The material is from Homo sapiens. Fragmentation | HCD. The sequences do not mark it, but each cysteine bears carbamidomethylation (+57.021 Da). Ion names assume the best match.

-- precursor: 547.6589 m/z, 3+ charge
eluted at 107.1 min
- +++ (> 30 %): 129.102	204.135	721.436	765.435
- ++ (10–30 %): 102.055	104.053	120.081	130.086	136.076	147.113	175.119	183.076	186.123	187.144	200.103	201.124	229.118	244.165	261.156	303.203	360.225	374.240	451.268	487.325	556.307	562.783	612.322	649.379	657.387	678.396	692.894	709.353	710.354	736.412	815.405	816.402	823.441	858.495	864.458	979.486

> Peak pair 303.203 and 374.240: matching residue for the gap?
The peaks are 71.037 apart, matching alanine (A) with residue mass 71.037.

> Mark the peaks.
y1 147.113 | y2 204.135 | y3 303.203 | y4 374.240 | y5 487.325 | y5^2 244.165 | y8 858.495 | y12^2 657.387 | y13^2 721.436 | b2 200.103 | b5 556.307 | y1-H2O 129.102 | y1-NH3 130.086 | y2-H2O 186.123 | b2-NH3 183.076 | immonium E 102.055

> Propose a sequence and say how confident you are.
{"AQKVEVKEELLAVGK": "99%"}